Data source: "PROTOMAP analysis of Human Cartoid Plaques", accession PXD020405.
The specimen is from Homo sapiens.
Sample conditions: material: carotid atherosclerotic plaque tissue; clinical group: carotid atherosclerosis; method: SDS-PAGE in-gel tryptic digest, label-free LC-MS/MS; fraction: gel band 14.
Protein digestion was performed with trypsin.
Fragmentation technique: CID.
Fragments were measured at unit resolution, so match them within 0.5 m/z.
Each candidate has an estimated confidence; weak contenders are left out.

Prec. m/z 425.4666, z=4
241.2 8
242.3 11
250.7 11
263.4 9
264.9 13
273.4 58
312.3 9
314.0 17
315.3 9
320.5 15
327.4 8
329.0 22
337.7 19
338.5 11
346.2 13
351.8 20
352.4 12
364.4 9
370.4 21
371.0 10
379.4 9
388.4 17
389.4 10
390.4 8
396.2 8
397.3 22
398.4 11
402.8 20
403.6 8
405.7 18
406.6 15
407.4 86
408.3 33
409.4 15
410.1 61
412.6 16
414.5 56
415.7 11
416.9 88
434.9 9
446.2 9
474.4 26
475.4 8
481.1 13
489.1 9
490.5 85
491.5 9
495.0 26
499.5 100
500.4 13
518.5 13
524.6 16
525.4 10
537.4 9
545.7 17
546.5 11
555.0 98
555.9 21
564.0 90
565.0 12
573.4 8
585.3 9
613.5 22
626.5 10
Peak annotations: 388.4 = y3 +LQK, 434.9 = y7²⁺, 499.5 = y8²⁺ +E, 564.0 = y9²⁺ +E, 613.5 = y10²⁺ +V, 346.2 = b2 +(cam)-C(cam)K, 573.4 = b4 +QV, 537.4 = b8²⁺
Putative peptide: (cam)-C(cam)KQVEEELTHLQK, toss-up, 60% / C(cam)K(cam)QVEEELTHLQK, long shot, 25%
These differ only in where the modification sits.
Taxon: Homo sapiens